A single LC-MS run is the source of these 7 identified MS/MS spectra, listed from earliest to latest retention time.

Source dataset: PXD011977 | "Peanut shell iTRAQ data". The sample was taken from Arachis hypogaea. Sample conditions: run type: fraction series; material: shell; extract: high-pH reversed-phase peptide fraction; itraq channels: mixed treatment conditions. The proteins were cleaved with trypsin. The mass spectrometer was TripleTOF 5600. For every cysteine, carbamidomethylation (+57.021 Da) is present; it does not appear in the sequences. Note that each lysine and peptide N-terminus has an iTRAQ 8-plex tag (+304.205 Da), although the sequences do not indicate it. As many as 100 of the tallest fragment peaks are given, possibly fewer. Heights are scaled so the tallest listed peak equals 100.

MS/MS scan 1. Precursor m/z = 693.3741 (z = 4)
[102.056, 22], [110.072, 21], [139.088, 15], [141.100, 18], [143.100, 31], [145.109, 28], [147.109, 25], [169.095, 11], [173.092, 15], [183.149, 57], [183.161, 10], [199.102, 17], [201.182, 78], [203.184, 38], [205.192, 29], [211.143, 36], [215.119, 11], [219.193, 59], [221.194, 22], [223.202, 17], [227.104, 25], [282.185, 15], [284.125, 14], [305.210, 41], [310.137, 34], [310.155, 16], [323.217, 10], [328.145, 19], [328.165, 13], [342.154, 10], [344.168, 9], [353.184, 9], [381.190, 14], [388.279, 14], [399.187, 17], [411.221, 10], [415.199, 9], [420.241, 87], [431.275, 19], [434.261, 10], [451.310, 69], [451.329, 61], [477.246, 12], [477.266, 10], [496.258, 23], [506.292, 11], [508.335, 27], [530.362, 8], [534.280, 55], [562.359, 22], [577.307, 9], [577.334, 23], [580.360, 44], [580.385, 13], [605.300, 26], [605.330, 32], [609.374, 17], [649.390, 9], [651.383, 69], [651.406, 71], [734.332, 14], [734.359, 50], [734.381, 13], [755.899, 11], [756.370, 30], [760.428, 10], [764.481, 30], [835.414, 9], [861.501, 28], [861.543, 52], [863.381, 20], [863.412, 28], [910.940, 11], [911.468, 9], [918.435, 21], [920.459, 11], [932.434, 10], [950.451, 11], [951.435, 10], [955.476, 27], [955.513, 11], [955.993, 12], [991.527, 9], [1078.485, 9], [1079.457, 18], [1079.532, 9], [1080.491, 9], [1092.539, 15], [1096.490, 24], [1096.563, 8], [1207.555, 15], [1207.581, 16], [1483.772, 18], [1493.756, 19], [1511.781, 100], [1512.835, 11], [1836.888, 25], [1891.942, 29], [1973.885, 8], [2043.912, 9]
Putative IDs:
1. DGGAEESEKPETAPIAEK (99%)
Explained peaks: 1511.781 (b_9); 420.241 (b_1); 651.406 (y_3); 451.310 (y_1); 534.280 (b_3); 861.543 (y_5); 734.359 (b_5); 580.360 (y_2); 605.330 (b_4); 764.481 (y_4); 1891.942 (b_13-H2O); 863.412 (b_6); 955.476 (b_13 2+); 562.359 (y_2-H2O); 102.056 (imm E); 1493.756 (b_9-H2O); 431.275 (y_5 2+); 399.187 (PETA internal); 506.292 (a_3); 950.451 (b_7); 932.434 (b_7-H2O); 477.266 (b_2); 911.468 (b_12-NH3 2+); 835.414 (a_6)

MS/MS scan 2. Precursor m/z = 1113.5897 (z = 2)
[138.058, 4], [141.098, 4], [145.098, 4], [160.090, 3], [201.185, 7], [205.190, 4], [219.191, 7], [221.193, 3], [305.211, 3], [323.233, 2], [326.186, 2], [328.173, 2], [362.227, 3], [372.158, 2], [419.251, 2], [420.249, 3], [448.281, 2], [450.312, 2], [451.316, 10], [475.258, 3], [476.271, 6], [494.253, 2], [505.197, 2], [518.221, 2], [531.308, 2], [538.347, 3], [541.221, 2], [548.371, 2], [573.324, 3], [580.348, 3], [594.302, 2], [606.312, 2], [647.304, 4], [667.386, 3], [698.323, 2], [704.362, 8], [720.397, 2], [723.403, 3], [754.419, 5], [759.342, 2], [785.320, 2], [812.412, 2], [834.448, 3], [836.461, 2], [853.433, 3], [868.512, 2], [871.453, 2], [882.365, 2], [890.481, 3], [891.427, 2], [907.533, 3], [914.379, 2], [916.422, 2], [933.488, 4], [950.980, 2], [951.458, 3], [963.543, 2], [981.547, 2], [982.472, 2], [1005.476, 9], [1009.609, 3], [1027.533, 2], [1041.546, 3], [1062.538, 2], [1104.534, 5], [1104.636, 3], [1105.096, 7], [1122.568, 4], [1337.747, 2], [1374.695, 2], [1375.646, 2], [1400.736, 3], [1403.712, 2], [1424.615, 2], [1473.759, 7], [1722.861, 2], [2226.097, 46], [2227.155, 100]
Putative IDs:
1. GNPMWNQLQVSTDK (90%)
Explained peaks: 451.316 (y_1); 704.362 (b_4); 476.271 (b_2); 754.419 (y_4); 305.211 (tag ion); 362.227 (b_1); 573.324 (b_3); 667.386 (y_3); 448.281 (a_2); 963.543 (y_6-H2O); 836.461 (y_5-NH3); 981.547 (y_6)

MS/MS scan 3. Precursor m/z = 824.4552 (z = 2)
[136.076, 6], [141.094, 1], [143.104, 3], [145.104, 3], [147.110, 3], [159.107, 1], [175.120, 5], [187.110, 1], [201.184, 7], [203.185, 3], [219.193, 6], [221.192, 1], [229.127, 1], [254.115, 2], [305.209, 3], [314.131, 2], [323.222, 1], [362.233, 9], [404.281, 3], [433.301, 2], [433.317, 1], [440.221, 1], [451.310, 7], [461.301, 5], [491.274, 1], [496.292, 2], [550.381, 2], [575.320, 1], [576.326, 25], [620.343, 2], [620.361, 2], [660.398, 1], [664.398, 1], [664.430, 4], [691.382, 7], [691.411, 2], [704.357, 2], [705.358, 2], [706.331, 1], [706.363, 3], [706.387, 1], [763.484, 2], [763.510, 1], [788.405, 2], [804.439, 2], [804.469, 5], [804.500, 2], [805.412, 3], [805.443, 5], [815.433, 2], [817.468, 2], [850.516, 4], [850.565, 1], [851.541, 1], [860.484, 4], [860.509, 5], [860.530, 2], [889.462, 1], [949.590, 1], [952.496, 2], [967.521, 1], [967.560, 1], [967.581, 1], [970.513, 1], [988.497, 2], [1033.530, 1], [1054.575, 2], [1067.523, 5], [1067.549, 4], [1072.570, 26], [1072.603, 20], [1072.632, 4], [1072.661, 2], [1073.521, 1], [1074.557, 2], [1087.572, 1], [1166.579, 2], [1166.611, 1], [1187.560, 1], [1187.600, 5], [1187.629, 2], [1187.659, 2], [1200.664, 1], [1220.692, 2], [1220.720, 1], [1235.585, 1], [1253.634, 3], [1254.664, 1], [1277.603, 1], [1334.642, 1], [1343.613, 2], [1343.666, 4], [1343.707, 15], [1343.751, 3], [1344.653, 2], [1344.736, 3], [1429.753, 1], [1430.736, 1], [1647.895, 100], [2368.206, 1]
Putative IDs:
1. GVDPDTVVLMAAR (99%)
Explained peaks: 1647.895 (precursor); 1072.570 (y_10); 576.326 (b_3); 362.233 (b_1); 860.509 (y_8); 461.301 (b_2); 175.120 (y_1); 1187.600 (y_11); 433.301 (a_2); 788.405 (b_5); 1054.575 (y_10-H2O); 660.398 (y_6); 970.513 (b_7-H2O); 1200.664 (b_9); 229.127 (y_2-NH3); 889.462 (b_6)

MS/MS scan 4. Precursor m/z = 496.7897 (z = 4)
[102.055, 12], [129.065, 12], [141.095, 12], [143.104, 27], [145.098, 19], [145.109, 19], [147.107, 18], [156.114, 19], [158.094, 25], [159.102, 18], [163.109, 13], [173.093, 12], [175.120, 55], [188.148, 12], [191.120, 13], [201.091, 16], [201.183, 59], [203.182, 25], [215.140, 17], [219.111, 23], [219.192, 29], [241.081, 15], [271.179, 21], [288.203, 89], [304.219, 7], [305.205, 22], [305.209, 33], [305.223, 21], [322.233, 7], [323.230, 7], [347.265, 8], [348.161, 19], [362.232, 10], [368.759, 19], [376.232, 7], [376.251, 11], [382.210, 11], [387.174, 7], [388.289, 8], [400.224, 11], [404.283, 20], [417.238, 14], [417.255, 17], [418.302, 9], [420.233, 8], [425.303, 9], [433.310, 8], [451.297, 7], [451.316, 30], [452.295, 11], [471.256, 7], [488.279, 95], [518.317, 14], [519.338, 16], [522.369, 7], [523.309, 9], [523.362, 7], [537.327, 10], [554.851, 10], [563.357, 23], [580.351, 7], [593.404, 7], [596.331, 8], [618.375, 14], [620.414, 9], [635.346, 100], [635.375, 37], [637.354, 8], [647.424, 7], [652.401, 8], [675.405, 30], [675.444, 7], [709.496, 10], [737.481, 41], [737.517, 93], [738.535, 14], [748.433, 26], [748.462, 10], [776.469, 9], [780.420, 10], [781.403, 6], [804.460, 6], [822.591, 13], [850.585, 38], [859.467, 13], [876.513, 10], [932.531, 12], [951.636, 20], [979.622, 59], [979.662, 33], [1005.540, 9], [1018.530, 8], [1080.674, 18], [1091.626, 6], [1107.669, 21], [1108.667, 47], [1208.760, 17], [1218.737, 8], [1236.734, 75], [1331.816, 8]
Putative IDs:
1. KLEEQLFAEIR (99%)
Explained peaks: 635.346 (y_5); 488.279 (y_4); 737.517 (b_1); 288.203 (y_2); 1236.734 (b_5); 979.622 (b_3); 175.120 (y_1); 1108.667 (b_4); 850.585 (b_2); 305.209 (tag ion); 675.405 (b_6 2+); 748.433 (y_6); 158.094 (y_1-NH3); 219.111 (FA internal); 271.179 (y_2-NH3); 951.636 (a_3); 1080.674 (a_4); 417.238 (y_3); 859.467 (y_7-NH3); 822.591 (a_2); 102.055 (imm E); 400.224 (y_3-NH3); 554.851 (b_4 2+); 1005.540 (y_8); 1218.737 (b_5-H2O); 1331.816 (b_6-H2O); 471.256 (y_4-NH3)

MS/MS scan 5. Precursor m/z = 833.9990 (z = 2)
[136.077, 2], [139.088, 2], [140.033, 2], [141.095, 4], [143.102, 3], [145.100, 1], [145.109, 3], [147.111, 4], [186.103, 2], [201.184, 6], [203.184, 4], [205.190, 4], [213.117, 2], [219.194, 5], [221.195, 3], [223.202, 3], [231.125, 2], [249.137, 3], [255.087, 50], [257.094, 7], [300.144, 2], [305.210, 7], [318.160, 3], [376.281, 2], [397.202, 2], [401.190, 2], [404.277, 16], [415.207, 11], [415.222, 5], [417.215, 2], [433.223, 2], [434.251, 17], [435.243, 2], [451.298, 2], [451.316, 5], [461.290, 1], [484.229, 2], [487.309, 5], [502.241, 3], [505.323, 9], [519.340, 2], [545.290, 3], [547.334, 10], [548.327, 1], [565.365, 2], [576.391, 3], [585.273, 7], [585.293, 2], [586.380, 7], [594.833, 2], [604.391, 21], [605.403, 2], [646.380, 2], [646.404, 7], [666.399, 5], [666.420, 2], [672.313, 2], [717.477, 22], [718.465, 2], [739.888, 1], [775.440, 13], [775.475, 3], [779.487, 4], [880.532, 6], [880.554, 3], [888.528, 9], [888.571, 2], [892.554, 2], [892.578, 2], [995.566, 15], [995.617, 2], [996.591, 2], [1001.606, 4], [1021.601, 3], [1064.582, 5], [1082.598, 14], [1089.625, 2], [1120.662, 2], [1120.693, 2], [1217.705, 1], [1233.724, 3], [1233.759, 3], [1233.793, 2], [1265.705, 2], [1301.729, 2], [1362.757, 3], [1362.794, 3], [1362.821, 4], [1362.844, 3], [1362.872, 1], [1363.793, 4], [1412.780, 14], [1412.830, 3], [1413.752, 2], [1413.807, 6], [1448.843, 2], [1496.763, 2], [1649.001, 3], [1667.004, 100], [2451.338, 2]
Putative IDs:
1. EIVEIITNK (99%)
Explained peaks: 1667.004 (precursor); 434.251 (b_1); 775.440 (b_4); 547.334 (b_2); 888.528 (b_5); 646.404 (b_3); 305.210 (tag ion); 451.316 (y_1); 666.399 (y_3); 1001.606 (b_6); 779.487 (y_4); 1021.601 (y_6); 1233.759 (y_8); 1120.693 (y_7); 565.365 (y_2); 892.578 (y_5); 519.340 (a_2); 548.327 (y_2-NH3)

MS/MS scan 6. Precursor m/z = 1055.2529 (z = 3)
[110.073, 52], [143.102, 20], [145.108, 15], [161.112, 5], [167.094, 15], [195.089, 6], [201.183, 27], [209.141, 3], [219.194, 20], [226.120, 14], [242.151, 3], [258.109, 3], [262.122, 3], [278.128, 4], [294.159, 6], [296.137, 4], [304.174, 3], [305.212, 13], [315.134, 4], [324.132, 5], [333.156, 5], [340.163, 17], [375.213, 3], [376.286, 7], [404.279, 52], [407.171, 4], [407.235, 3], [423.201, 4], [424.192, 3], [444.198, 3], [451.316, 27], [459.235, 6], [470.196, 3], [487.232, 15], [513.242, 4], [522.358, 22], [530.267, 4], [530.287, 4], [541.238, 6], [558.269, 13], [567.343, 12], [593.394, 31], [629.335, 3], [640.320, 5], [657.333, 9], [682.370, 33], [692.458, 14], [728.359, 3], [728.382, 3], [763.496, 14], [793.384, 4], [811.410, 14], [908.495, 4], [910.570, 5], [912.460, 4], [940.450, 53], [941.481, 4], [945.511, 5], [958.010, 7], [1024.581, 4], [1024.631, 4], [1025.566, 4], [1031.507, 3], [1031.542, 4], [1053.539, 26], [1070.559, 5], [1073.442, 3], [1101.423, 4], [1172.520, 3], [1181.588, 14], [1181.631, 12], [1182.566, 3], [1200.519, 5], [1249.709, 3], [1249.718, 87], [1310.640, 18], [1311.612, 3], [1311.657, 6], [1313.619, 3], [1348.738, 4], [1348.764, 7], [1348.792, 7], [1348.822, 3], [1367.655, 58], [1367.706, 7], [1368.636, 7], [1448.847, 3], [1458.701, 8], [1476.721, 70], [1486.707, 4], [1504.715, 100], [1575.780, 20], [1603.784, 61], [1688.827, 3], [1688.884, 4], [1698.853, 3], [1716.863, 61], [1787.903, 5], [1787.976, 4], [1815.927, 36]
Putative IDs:
1. VYDEELQEGHVLVVPQNFAVAAK (99%)
Explained peaks: 1504.715 (b_10); 1249.718 (y_9); 1476.721 (a_10); 1716.863 (b_12); 1603.784 (b_11); 1367.655 (b_9); 940.450 (b_5); 404.279 (b_1); 110.073 (imm H); 1815.927 (b_13); 682.370 (b_3); 593.394 (y_3); 451.316 (y_1); 1053.539 (b_6); 522.358 (y_2); 1575.780 (a_11); 1310.640 (b_8); 340.163 (PQN internal); 763.496 (y_5); 1181.588 (b_7); 692.458 (y_4); 811.410 (b_4); 305.212 (tag ion); 558.269 (PQNFA internal); 567.343 (b_2); 657.333 (PQNFAV internal); 376.286 (a_1); 958.010 (b_14 2+); 1348.792 (y_10); 324.132 (EGH internal); 333.156 (NFA internal); 910.570 (y_6); 1070.559 (b_16 2+); 912.460 (a_5); 1688.884 (a_12); 1486.707 (b_10-H2O); 793.384 (b_11-H2O 2+); 242.151 (LQ internal); 258.109 (QE internal); 1698.853 (b_12-H2O)

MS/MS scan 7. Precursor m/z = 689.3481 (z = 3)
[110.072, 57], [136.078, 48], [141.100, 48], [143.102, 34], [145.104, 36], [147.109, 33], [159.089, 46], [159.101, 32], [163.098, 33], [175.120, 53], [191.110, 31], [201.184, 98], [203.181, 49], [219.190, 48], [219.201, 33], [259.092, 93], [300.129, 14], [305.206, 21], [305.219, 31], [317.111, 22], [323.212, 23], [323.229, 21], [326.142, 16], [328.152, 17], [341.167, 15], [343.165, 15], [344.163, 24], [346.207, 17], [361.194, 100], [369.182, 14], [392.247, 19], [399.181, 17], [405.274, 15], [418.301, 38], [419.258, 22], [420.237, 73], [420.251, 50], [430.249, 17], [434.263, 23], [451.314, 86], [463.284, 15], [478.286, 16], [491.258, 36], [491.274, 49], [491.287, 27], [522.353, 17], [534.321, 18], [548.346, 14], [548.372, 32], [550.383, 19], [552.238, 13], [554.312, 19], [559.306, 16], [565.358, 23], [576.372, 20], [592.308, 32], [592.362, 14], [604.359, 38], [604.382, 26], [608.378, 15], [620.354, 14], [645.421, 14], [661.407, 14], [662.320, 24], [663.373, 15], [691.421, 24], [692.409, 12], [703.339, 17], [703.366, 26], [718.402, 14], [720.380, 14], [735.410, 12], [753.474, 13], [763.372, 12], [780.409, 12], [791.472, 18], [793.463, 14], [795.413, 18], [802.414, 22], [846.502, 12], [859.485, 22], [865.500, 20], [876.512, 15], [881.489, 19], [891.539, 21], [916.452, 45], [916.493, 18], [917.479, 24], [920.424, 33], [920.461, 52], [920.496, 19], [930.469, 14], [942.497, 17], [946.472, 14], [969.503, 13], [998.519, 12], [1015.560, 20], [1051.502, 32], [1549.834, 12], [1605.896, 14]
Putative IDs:
1. DAISGGDMVNVNLDWR (99%)
Explained peaks: 361.194 (y_2); 420.237 (b_1); 175.120 (y_1); 920.461 (b_7); 491.274 (b_2); 159.089 (imm W); 916.452 (y_7); 604.359 (b_3); 1051.502 (b_8); 802.414 (y_6); 576.372 (a_3); 392.247 (a_1); 703.339 (y_5); 463.284 (a_2); 998.519 (y_8-NH3)